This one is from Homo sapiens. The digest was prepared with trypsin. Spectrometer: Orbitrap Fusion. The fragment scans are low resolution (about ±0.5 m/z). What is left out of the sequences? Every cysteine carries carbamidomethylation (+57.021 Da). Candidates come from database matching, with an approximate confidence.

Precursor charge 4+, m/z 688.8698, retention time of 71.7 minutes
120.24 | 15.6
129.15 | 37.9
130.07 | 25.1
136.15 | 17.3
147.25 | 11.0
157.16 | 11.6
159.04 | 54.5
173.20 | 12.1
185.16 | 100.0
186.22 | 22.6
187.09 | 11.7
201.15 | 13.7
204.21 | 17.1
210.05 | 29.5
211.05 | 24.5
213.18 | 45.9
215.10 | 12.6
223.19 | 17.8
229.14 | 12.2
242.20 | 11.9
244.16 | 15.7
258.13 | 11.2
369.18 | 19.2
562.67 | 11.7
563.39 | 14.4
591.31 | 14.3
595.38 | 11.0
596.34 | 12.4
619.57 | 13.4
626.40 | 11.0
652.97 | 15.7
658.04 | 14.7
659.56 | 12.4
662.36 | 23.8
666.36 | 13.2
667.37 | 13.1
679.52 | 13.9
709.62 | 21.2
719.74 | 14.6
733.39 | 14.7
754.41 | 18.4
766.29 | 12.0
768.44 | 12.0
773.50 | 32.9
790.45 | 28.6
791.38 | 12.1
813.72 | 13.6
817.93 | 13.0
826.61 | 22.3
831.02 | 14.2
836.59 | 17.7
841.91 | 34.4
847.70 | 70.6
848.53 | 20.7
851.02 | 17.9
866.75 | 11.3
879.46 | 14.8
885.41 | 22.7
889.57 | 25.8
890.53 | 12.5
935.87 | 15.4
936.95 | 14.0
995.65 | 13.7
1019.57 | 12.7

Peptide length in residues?
It has 24 residues.

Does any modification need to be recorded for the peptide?
None.

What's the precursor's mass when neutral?
Using (m/z − 1.00728) × 4, the mass is 2751.450 Da.

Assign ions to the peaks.
147.25 → y1
204.21 → y2
591.31 → y5
662.36 → y6
790.45 → y7
889.57 → y8
773.50 → y13++
847.70 → y22+++
213.18 → b2
129.15 → y1-H2O
185.16 → a2
595.38 → y10++ or b11-H2O++
159.04 → W immonium
791.38 → y7 M+1
890.53 → y8 M+1

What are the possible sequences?
* VLTGNPRLDLQEINNWVQAQMKGK (99%)

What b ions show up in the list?
b2.

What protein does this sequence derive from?
Pigment epithelium-derived factor (SERPINF1, P36955), residues 168 to 191.

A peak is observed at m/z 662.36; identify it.
That's y6 at m/z 662.36, in other words the last 6 residues (AQMKGK), charge 1+.

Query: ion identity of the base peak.
You are looking at a2 at m/z 185.16, which corresponds to the first 2 residues (VL), charge 1+, minus CO.